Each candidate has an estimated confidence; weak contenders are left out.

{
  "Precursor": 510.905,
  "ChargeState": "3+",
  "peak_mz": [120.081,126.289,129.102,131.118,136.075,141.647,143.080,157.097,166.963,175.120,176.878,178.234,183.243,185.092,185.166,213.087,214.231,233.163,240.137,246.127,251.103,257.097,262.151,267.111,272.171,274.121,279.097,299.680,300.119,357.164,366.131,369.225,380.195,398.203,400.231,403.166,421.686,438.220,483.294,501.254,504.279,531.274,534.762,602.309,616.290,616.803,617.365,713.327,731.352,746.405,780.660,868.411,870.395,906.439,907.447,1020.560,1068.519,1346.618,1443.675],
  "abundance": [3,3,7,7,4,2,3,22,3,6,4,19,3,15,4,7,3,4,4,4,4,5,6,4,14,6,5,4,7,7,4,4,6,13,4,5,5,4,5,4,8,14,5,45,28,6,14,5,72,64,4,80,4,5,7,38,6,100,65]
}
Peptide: SPDYSLHEAMQPR 0.99
Formula: C65H99N19O22S; Theoretical neutral mass: 1529.6933 Da; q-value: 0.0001; Source protein: Uncharacterized protein LOC113494126 isoform X1 (LOC113494126, A0A7E5VIJ3); Organism: Trichoplusia ni; Neutral mass: 1529.693 Da; Residues the ladder does not order: S5-L6
Peaks accounted for:
175.120 → y1
272.171 → y2
400.231 → y3
531.274 → y4
602.309 → y5
731.352 → y6
868.411 → y7
1068.519 → y9
534.762 → y9++
1346.618 → y11
1443.675 → y12
185.092 → b2
300.119 → b3
157.097 → a2
213.087 → internal-PD
251.103 → internal-YS
267.111 → internal-HE
279.097 → internal-DY
366.131 → internal-DYS
380.195 → internal-LHE
713.327 → internal-PDYSLH
136.075 → immonium Y

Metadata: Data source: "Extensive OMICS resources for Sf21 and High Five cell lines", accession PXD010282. The study's record names Spodoptera frugiperda and Trichoplusia ni. The sample: strain: High Five; material: cells; extract: tryptic peptides, high pH reversed-phase prefractionated; method: MaxQuant Andromeda peak list, HCD FTMS. The proteins were cleaved with trypsin. Peaks come from MaxQuant's processed lists, in which most multiply charged fragments are given as 1+.